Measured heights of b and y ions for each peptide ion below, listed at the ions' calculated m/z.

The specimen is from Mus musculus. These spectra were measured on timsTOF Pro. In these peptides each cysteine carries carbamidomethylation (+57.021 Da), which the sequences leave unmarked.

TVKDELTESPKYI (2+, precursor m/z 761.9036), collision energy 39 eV
(295.165,83) y2;(329.218,80) b3;(423.260,88) y3
(444.245,38) b4;(520.313,100) y4;(573.288,66) b5
(607.345,75) y5;(686.372,75) b6;(736.388,89) y6
(837.435,88) y7;(916.462,42) b8;(950.519,14) y8
(1003.494,47) b9;(1079.562,83) y9

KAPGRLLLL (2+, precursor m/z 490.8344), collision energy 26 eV
(623.399,66) b6;(627.455,52) y5;(684.477,59) y6
(736.483,58) b7;(781.529,100) y7;(849.567,48) b8
(852.567,89) y8

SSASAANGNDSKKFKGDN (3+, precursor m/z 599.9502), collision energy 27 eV
(305.109,48) y3;(333.140,100) b4;(580.273,50) y5
(589.258,43) b7;(605.297,41) y11++;(662.318,58) y12++
(697.837,69) y13++;(708.367,33) y6;(733.355,61) y14++
(776.871,83) y15++;(812.390,46) y16++;(855.906,19) y17++

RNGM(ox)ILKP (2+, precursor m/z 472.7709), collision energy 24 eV
(328.173,39) b3;(475.208,100) b4;(588.292,42) b5
(674.391,44) y6;(701.376,82) b6;(829.471,8) b7

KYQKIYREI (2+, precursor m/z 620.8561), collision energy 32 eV
(420.224,65) b3;(548.319,100) b4;(580.309,28) y4
(661.403,32) b5;(693.393,87) y5;(821.488,27) y6
(949.547,12) y7

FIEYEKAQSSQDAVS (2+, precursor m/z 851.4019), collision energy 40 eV
(390.202,100) b3;(519.241,81) y5;(553.266,73) b4
(606.273,38) y6;(682.308,87) b5;(693.305,46) y7
(810.403,34) b6;(881.440,9) b7;(1009.499,62) b8

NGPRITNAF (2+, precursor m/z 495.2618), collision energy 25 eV
(351.166,30) y3;(425.226,25) b4;(538.310,16) b5
(639.357,18) b6;(721.399,23) y6;(753.400,74) b7
(818.452,29) y7;(824.437,100) b8;(875.473,35) y8

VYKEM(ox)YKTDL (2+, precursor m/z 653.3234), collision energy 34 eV
(348.177,79) y3;(391.234,42) b3;(476.271,67) y4
(520.277,98) b4;(639.335,100) y5;(667.312,47) b5
(786.370,33) y6;(830.375,53) b6;(915.413,100) y7
(958.470,32) b7;(1043.508,51) y8;(1059.518,57) b8

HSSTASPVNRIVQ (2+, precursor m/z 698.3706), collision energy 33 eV
(312.130,91) b3;(413.178,72) b4;(484.215,100) b5
(515.330,67) y4;(571.247,53) b6;(825.494,45) y7
(912.526,63) y8;(983.563,78) y9;(1084.611,55) y10

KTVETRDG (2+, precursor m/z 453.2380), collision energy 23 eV
(329.218,18) b3;(347.167,14) y3;(448.215,41) y4
(458.261,13) b4;(559.309,14) b5;(577.258,41) y5
(676.326,95) y6;(777.374,100) y7

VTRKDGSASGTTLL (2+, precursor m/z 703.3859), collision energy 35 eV
(346.234,47) y3;(447.281,100) y4;(504.303,27) y5
(591.335,36) y6;(600.346,9) b5;(657.368,41) b6
(662.372,26) y7;(744.400,22) b7;(815.437,28) b8
(902.469,26) b9;(959.490,28) b10;(1060.538,30) b11

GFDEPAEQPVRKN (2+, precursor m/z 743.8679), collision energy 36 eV
(320.124,29) b3;(417.257,16) y3;(449.167,100) b4
(546.219,53) b5;(613.378,44) y5;(617.257,27) b6
(741.437,57) y6;(746.299,7) b7;(870.479,31) y7
(874.358,37) b8;(941.516,37) y8;(1038.569,39) y9

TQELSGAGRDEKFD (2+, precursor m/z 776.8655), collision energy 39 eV
(359.156,69) b3;(472.240,75) b4;(687.331,13) b7
(900.453,100) b9;(994.459,12) y9;(1015.480,44) b10
(1081.491,71) y10